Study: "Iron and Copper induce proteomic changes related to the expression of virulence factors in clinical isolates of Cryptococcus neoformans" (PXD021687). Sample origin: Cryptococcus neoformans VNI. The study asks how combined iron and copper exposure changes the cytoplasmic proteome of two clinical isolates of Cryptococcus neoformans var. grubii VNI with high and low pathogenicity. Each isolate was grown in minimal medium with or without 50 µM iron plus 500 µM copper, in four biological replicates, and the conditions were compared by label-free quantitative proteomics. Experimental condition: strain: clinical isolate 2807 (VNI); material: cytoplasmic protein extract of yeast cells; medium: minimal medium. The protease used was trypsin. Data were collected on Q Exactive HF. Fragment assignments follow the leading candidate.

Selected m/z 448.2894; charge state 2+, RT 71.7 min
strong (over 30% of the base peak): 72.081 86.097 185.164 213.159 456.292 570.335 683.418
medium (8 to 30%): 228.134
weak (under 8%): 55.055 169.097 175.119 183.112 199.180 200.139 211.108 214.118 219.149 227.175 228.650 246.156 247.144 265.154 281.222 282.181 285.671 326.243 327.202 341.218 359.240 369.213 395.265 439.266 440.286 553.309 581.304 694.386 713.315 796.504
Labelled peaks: 72.081 -> imm(V), 86.097 -> imm(L/I), 175.119 -> y1, 185.164 -> a2, 199.180 -> int LL-CO, 200.139 -> int LN-CO, 213.159 -> b2, 227.175 -> int LL, 228.134 -> int LN, 228.650 -> y4^2, 246.156 -> y2, 282.181 -> int PLA, 285.671 -> y5^2, 326.243 -> b3, 341.218 -> int LLN, 359.240 -> y3, 439.266 -> y4-NH3, 440.286 -> b4, 456.292 -> y4, 553.309 -> y5-NH3, 570.335 -> y5, 683.418 -> y6, 796.504 -> y7
Candidate peptides: {"VLLNPLAR": "99%"}
Molecular formula: C41H74N12O10 | Precursor mass error: -0.9 ppm | Intensity explained: 96% | Bond coverage: 7 of 7 | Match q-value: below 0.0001 | Source protein: Fatty acid synthase subunit alpha, fungi type (CNAG_02100, J9VSX5) | Residues: 1279-1286 | Organism: Cryptococcus neoformans